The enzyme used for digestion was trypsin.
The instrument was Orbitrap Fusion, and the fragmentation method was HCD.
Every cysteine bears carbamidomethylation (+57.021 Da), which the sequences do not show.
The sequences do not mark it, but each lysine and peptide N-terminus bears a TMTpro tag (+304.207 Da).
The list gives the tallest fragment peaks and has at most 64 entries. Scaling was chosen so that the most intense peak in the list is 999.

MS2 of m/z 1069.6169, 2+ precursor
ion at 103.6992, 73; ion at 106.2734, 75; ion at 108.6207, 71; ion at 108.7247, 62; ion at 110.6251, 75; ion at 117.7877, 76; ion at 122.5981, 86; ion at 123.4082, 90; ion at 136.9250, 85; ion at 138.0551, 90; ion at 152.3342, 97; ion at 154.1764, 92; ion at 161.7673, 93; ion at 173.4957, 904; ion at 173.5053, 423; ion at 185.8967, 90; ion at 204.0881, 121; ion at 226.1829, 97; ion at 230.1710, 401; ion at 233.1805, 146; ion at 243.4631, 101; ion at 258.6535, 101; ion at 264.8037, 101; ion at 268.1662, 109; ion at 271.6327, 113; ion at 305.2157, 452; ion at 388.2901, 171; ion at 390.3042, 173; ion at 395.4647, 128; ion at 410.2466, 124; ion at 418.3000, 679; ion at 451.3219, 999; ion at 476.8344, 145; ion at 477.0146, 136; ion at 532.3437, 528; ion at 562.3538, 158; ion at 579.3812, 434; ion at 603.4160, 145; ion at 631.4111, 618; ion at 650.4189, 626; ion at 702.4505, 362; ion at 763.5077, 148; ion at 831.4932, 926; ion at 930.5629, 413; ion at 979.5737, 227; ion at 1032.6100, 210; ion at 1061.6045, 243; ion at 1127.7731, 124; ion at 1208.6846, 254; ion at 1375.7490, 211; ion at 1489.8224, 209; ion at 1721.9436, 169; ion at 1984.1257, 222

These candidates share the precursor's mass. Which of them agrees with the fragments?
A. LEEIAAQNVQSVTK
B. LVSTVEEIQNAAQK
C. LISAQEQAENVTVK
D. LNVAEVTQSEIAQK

Option: D; peptide: LNVAEVTQSEIAQK.

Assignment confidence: secure, 99%
Fragment assignments:
451.32	y1
831.49	b5
418.30	b1
650.42	y3
631.41	b3
532.34	b2
305.22	intact tag
579.38	y2
930.56	b6
702.45	b4
1208.68	y8
979.57	y6
1375.75	b10
1489.82	y11-H2O
390.30	a1
562.35	y2-NH3
763.51	y4
603.42	a3